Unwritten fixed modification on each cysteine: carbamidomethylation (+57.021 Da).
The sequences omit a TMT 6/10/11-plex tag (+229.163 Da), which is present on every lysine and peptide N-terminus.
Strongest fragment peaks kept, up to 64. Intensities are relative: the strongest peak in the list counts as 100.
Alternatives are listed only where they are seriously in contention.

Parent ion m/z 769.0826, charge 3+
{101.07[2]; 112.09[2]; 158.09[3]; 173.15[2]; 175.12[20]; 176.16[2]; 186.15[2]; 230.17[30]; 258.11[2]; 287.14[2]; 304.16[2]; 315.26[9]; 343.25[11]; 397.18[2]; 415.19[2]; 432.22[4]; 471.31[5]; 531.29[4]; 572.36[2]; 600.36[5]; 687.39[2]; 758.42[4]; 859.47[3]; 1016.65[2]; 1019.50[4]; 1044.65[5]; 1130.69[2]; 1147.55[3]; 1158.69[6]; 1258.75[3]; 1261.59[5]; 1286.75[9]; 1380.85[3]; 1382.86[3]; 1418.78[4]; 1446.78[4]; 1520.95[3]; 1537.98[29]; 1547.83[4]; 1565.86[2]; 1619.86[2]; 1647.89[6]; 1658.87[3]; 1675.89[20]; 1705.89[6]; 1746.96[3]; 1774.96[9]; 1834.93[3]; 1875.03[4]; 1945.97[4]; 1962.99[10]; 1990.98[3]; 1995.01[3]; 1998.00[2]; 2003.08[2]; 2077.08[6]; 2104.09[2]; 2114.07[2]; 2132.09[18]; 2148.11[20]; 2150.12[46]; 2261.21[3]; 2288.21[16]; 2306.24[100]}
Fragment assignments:
175.12  y1 +R
304.16  y2 +E
432.22  y3 +Q
531.29  y4 +V
758.42  y6 +QV
859.47  y7 +T
1019.50  y8 +C
1147.55  y9 +Q
1261.59  y10 +N
1705.89  y12 +SK
1834.93  y13 +E
1962.99  y14 +Q
343.25  b1 +I
471.31  b2 +Q
600.36  b3 +E
687.39  b4 +S
1044.65  b5 +K
1158.69  b6 +N
1286.75  b7 +Q
1446.78  b8 +C
1547.83  b9 +T
1675.89  b10 +Q
1774.96  b11 +V
158.09  y1-17
287.14  y2-17
415.19  y3-17
1945.97  y14-17
1658.87  b10-17
315.26  a1
572.36  a3
1016.65  a5
1130.69  a6
1258.75  a7
1418.78  a8
1647.89  a10
1746.96  a11
101.07  imm. Q
112.09  imm. R-17
230.17  whole tag
First choice: IQESKNQCTQVVQER (very high)
Mods: only the fixed ones | Theoretical neutral mass: 2304.2262 Da | Mass error: -0.1 ppm | Bonds covered: 14 of 14 | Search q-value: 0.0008 | Protein match: Desmoplakin (DSP, P15924) | Location: 1798-1812 | Precursor neutral mass: 2304.226 Da

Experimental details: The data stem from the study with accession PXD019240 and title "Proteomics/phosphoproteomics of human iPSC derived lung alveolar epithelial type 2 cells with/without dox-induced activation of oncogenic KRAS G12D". Taxon: Homo sapiens. The sample: strain: iPSC line with NKX2-1 GFP and SFTPC tdTomato reporters; material: iPSC-derived alveolar epithelial type 2 cells; genotype: doxycycline-inducible KRAS G12D in AAVS1; extract: whole proteome; tmt mix: doxycycline vs vehicle. Protease for the digest: trypsin. Measurements were performed with Q Exactive HF-X as the instrument. Fragment peaks have been charge-reduced to 1+ wherever their charge could be determined.